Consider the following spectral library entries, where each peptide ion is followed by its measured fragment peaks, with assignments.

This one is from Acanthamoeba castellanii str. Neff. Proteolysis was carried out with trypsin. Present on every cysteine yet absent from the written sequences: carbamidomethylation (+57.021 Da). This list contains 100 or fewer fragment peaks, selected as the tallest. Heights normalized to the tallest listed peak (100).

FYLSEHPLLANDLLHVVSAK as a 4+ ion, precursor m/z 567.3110
	(102.055, 2) "immonium E"
	(110.072, 25) "immonium H"
	(120.081, 88) "immonium F"
	(123.989, 9)
	(129.102, 13) "y1-H2O"
	(130.086, 8) "y1-NH3"
	(134.994, 4)
	(136.076, 57) "immonium Y"
	(147.113, 9) "y1"
	(160.043, 4)
	(171.989, 2)
	(175.119, 3)
	(176.020, 13)
	(178.053, 30)
	(183.149, 10) "int(PL-CO)"
	(192.015, 3)
	(192.999, 4)
	(199.180, 2)
	(201.123, 4) "y2-NH3"
	(207.992, 2)
	(210.025, 100)
	(211.145, 8) "int(PL)"
	(218.149, 2) "y2"
	(222.025, 1)
	(238.019, 11)
	(241.997, 4)
	(249.098, 4) "int(EH-H2O)"
	(249.160, 5)
	(251.151, 1) "int(LH)"
	(267.109, 5) "int(EH)"
	(283.144, 56) "a2"
	(305.182, 7) "y3"
	(311.138, 12) "b2"
	(313.023, 2)
	(316.150, 2)
	(324.228, 2) "int(PLL)"
	(336.129, 4) "int(SEH-H2O)"
	(336.205, 1) "int(HVV)"
	(344.998, 2)
	(346.994, 2)
	(350.220, 1) "int(LHV)"
	(354.140, 6) "int(SEH)"
	(364.126, 2)
	(404.250, 8) "y4"
	(423.034, 1)
	(433.776, 4) "y8^2"
	(439.231, 6)
	(467.224, 8) "int(LSEH)"
	(494.278, 2)
	(497.297, 1) "y14^3"
	(503.319, 9) "y5"
	(537.312, 4)
	(542.981, 2) "y15^3"
	(543.813, 1)
	(545.780, 2)
	(583.827, 2) "y11^2"
	(602.295, 2)
	(615.008, 4) "y17^3"
	(640.377, 41) "y6"
	(652.702, 5) "y18^3"
	(677.357, 7)
	(690.986, 2)
	(696.907, 4) "y13^2"
	(705.421, 1)
	(707.052, 2) "y19^3"
	(720.377, 2)
	(727.894, 2)
	(753.468, 12) "y7"
	(761.383, 1)
	(769.923, 1)
	(776.917, 1)
	(790.462, 3)
	(791.440, 4)
	(804.965, 2) "y15-H2O^2"
	(813.958, 1) "y15^2"
	(841.428, 1)
	(855.975, 1)
	(861.467, 5)
	(863.460, 2)
	(881.385, 2)
	(960.446, 2)
	(977.481, 2)
	(978.464, 1)
	(981.574, 2) "y9"
	(1090.538, 7)
	(1095.609, 2) "y10"
	(1166.639, 7) "y11"
	(1185.690, 2)
	(1204.645, 2)
	(1279.713, 2)
	(1317.700, 2)
	(1390.457, 2)
	(1453.777, 5)
	(1489.844, 2)
	(1489.878, 35) "y14"
	(1842.991, 4) "y17"
	(1939.064, 10) "y18-NH3"
	(1955.491, 2)
	(1956.091, 29) "y18"
	(2070.521, 2)
Certainty: 99%